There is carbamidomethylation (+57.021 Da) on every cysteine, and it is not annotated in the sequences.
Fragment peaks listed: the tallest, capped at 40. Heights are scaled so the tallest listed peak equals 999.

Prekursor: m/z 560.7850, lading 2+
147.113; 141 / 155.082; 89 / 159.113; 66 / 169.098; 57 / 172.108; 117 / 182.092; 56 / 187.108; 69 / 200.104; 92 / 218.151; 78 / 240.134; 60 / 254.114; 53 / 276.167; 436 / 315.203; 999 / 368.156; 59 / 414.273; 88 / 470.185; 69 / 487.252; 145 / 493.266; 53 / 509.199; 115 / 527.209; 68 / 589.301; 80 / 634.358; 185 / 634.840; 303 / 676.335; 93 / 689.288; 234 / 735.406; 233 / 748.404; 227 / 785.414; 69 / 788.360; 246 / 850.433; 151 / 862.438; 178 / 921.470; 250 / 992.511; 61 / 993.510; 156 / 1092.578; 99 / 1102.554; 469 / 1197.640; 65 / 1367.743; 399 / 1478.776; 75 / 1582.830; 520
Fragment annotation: y1 +K at 147.113, y2 +A at 218.151, y3 +P at 315.203, y4 +V at 414.273, y6 +GY at 634.358, y7 +T at 735.406, y8 +D at 850.433, y9 +A at 921.470, y10 +A at 992.511, b2 +QA at 200.104, b2-H2O at 182.092, b3-NH3 at 254.114, b4-H2O at 368.156, b5-NH3 at 470.185, b6-NH3 at 527.209, b7-H2O at 689.288, b8-H2O at 788.360, a2 at 172.108, int. PA at 169.098
Top candidate: QAADTGYVPAK, probability 0.99
Modifications: none
Calculated mass: 1119.5560 Da
Bond coverage: 9 of 10
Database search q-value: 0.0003
Taxon: Trichoplusia ni
Precursor neutral mass: 1119.555 Da
Order not shown by the fragments: G6-Y7

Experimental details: The study's record names Spodoptera frugiperda and Trichoplusia ni. Sample conditions: strain: High Five; material: cells; extract: tryptic peptides, high pH reversed-phase prefractionated; method: MaxQuant Andromeda peak list, HCD FTMS. The sample was digested using trypsin. Peaks come from MaxQuant's processed lists, in which most multiply charged fragments are given as 1+.